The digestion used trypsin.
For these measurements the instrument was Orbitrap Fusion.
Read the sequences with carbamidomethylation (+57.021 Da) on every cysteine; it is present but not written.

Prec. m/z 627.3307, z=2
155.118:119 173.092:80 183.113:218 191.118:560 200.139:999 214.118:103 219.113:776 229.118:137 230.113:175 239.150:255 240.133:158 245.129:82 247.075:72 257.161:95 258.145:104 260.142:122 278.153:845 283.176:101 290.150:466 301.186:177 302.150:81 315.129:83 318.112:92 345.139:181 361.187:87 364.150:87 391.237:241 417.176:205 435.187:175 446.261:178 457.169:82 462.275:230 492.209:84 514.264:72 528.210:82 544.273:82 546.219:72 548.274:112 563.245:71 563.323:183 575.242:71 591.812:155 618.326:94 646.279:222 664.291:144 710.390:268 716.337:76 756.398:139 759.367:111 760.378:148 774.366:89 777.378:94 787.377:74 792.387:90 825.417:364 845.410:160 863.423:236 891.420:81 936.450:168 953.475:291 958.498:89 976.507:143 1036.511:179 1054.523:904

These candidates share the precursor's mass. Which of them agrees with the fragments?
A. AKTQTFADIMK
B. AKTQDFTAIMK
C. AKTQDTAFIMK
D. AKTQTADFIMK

AKTQDFTAIMK, choice B. Matched ions (b and y): 10 for A, 15 for B, 12 for C and 10 for D.

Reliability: 99%
Fragment annotation: TA internal 173.092, b2-NH3 183.113, b2 200.139, TQ internal 230.113, y2-H2O 260.142, y2 278.153, b3-H2O 283.176, b3 301.186, TQD internal 345.139, DFT internal 364.150, y3 391.237, DFTA internal 435.187, y4 462.275, TQDF internal 492.209, b5 544.273, y5 563.323, y10(2+) 591.812, precursor-H2O(2+) 618.326, y6 710.390, b7 792.387, y7 825.417, b8-H2O 845.410, b8 863.423, y8-NH3 936.450, y8 953.475, b9-H2O 958.498, b9 976.507, y9-H2O 1036.511, y9 1054.523
Probably co-isolated: FAAAMDAQKAEV, 2+, precursor 626.31. Ions: b2 219.113, b3 290.150, b4 361.187, y4 446.261, y7 760.378, y8 891.420